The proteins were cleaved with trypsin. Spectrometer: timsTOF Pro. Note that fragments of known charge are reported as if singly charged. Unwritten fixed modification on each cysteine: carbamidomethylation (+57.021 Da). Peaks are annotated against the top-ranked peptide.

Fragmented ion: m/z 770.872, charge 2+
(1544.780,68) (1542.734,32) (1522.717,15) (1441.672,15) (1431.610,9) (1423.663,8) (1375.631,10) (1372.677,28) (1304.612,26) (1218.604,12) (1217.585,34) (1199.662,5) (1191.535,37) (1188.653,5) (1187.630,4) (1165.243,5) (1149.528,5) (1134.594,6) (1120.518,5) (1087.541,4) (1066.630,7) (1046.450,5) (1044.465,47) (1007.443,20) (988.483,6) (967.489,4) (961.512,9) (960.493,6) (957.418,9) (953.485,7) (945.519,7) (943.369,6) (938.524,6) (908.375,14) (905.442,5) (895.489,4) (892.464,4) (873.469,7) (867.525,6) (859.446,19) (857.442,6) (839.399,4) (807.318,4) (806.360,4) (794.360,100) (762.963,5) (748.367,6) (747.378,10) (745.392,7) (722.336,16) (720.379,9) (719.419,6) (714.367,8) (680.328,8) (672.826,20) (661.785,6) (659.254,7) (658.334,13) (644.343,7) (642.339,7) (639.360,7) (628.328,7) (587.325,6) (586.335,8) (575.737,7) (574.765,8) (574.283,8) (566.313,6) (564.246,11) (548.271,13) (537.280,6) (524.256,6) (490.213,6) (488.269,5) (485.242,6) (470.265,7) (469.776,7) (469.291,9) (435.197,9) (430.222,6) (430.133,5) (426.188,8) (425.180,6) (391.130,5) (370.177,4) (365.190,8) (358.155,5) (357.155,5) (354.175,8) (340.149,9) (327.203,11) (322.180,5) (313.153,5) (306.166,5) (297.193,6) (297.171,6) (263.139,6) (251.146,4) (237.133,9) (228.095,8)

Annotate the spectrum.
537.280: y4, 794.360: y6 +PC, 957.418: y7 +Y, 1044.465: y8 +S, 1191.535: y9 +F, 1304.612: y10 +L, 1441.672: y11 +H, 237.133: b2 +VH, 747.378: b6, 1423.663: y11-H2O, 566.313: b5-H2O, 365.190: b6-H2O++

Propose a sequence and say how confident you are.
VHLFSYPCSQFR
ID confidence: high

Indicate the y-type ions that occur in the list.
y4, y6, y7, y8, y9, y10 and y11.

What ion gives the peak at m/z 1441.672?
m/z 1441.672 is identified as y11, representing the last 11 residues (HLFSYPCSQFR), charge 1+.